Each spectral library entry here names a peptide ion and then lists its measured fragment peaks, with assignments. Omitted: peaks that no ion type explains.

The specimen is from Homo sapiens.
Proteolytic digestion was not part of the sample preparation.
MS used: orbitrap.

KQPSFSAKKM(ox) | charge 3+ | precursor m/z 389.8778
84.045	10	imm Q-17
84.081	100	imm K-17
120.081	78	b2-18^2
240.134	17	b2-17
294.146	17	y2
422.242	14	y3
441.243	10	b4
493.281	14	y4
511.756	14	y9-17^2
580.310	33	y5
727.379	12	y6
814.415	16	y7
911.461	47	y8
1021.495	10	y9-18
1039.504	36	y9
1167.620	43	precursor
Est. probability: 99%

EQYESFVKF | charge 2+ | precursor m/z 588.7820
84.081	24	imm K-17
102.055	20	a1
120.081	61	imm F
136.075	100	imm Y
166.086	23	y1
228.171	13	internal VK
235.107	11	internal SF
240.098	41	b2-18
258.108	10	b2
265.117	7	internal YE-28
277.154	9	y2-17
293.112	28	internal YE
294.181	56	y2
334.176	7	internal SFV
362.135	13	internal YES-18
364.150	7	internal ESF
380.143	6	internal YES
393.248	10	y3
403.161	18	b3-18
540.311	4	y4
619.241	4	b5-18
627.351	23	y5
756.390	12	y6
919.450	34	y7
Est. probability: 99%

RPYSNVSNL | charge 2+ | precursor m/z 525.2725
86.097	71	imm L/I
87.056	23	imm N
132.102	16	y1
136.076	13	imm Y
184.071	2	internal SN-18
187.107	5	internal VS
202.082	16	internal SN
228.133	2	y2-18
229.118	13	y2-17
246.145	13	y2
254.160	7	b2
316.150	5	y3-17
359.185	3	b6^2
417.222	8	b3
504.254	3	b4
590.303	6	a5
600.287	5	b5-18
618.299	100	b5
689.374	46	a6
717.367	35	b6
776.406	15	a7
786.387	37	b7-18
804.398	22	b7
901.411	4	b8-17
918.445	17	b8
Est. probability: 99%

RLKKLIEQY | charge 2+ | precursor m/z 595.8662
84.045	16	imm E-18
84.081	25	imm K-17
86.097	100	imm L/I
101.071	17	imm Q
102.055	20	imm E
136.076	44	imm Y
182.081	42	y1
240.097	31	internal EQ-18
258.108	19	internal EQ
292.129	50	y2-18
293.112	52	y2-17
398.289	14	b3
526.383	26	b4
611.470	15	a5
621.452	32	b5-18
639.467	17	b5
724.555	45	a6
752.548	33	b6
853.598	17	a7
863.586	20	b7-18
881.593	46	b7
1009.651	47	b8
1190.722	64	precursor
Est. probability: 99%